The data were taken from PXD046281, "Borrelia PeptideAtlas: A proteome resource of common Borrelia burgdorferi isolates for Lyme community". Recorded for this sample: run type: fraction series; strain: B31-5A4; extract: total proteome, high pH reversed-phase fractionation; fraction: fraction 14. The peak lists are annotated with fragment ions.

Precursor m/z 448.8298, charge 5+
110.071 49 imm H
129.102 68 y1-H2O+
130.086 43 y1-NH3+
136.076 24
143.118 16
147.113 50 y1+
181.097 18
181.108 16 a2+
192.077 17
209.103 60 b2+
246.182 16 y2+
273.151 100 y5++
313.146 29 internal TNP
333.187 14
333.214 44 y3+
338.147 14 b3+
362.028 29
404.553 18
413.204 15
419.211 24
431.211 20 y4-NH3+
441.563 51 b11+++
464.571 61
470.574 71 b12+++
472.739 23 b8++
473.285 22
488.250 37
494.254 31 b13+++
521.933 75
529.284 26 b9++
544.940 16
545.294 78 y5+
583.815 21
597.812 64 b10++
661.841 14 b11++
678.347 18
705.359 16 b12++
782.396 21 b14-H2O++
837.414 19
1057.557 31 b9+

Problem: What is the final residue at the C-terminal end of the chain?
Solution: Lysine, i.e. K.

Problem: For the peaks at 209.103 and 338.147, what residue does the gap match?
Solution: The distance between the peaks is 129.044, which fits the residue mass of glutamate (E), 129.043.

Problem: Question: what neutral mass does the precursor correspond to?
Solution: First m/z − 1.00728, then × 5: 2239.113 Da.

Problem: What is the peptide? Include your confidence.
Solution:
1) AHEAHREIIHQSATNPN(+0.98)SVK [99%]

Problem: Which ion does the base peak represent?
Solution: For m/z 273.151, the assignment is y5++: the last 5 residues (PNSVK), charge 2+.

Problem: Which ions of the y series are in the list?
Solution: y1, y2, y3 and y5.

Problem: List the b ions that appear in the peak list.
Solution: b2, b3, b8, b9, b10, b11, b12 and b13.